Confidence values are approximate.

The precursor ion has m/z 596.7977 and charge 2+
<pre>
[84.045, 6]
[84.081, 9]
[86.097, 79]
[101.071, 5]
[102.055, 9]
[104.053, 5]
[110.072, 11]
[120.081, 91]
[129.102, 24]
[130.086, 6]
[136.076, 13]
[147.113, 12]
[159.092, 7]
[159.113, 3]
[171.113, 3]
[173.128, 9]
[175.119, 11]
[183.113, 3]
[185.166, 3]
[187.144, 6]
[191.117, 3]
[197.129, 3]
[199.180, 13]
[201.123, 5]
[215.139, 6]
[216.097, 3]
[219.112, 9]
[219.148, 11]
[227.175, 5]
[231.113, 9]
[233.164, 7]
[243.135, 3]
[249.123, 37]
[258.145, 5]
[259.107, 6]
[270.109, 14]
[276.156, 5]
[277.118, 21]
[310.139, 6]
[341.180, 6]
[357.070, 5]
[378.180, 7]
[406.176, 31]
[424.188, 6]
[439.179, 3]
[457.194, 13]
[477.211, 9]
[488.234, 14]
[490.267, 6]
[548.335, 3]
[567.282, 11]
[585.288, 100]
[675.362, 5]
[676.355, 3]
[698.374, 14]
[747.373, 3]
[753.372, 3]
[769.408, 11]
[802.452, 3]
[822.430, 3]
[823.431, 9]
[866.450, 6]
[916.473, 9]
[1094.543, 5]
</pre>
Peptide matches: unknown

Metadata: Digestion: trypsin. The measurements were made on Q Exactive HF.